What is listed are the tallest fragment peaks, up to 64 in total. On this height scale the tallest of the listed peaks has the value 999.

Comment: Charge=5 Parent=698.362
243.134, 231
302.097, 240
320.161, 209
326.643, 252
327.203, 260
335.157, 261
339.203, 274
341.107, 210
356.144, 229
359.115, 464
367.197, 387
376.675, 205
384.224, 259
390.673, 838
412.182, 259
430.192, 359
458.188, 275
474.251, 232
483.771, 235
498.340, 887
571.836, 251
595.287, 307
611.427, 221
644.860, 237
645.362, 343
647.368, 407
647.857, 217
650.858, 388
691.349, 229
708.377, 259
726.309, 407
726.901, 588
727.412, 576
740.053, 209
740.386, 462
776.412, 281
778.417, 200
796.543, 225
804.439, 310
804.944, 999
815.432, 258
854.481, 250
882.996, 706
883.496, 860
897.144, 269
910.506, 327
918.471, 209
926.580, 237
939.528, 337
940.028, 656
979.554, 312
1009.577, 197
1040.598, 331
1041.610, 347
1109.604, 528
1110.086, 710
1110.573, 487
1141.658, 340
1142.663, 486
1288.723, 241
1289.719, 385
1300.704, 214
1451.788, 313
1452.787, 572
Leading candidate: DGEGVVTAADIELPHDVEIINPGHVIAH[Carbamidomethyl]LSAGGK
Confidence: 0.30
Other candidates: DGEGVVTAADIELPHDVEIINPGHVIAHLSAGGK[Carbamidomethyl] [0.10]
The peaks do not settle the modification site.
Peak identities (top candidate):
243.134, 231 ?
302.097, 240 b3
320.161, 209 ?
326.643, 252 ?
327.203, 260 ?
335.157, 261 ?
339.203, 274 ?
341.107, 210 b4-H2O
356.144, 229 ?
359.115, 464 b4
367.197, 387 ?
376.675, 205 ?
384.224, 259 ?
390.673, 838 ?
412.182, 259 ?
430.192, 359 a5
458.188, 275 b5
474.251, 232 ?
483.771, 235 ?
498.340, 887 ?
571.836, 251 ?
595.287, 307 ?
611.427, 221 ?
644.860, 237 ?
645.362, 343 ?
647.368, 407 ?
647.857, 217 ?
650.858, 388 y13++
691.349, 229 ?
708.377, 259 y7-H2O
726.309, 407 ?
726.901, 588 ?
727.412, 576 ?
740.053, 209 y21+++
740.386, 462 y21+++ M+1
776.412, 281 ?
778.417, 200 ?
796.543, 225 ?
804.439, 310 ?
804.944, 999 ?
815.432, 258 ?
854.481, 250 ?
882.996, 706 ?
883.496, 860 ?
897.144, 269 ?
910.506, 327 y9
918.471, 209 ?
926.580, 237 ?
939.528, 337 ?
940.028, 656 ?
979.554, 312 ?
1009.577, 197 y10
1040.598, 331 ?
1041.610, 347 ?
1109.604, 528 y21++
1110.086, 710 ?
1110.573, 487 ?
1141.658, 340 ?
1142.663, 486 ?
1288.723, 241 ?
1289.719, 385 ?
1300.704, 214 y13
1451.788, 313 ?
1452.787, 572 ?

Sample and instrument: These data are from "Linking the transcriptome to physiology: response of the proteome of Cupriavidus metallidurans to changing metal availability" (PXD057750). organism=Cupriavidus metallidurans CH34. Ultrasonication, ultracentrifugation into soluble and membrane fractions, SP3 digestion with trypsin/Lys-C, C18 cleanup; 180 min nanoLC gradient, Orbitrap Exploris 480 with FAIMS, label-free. Sample conditions: medium: Tris-buffered mineral salt medium with sodium gluconate. Cleavage enzyme: trypsin. Data were collected with HCD fragmentation on Orbitrap Exploris 480.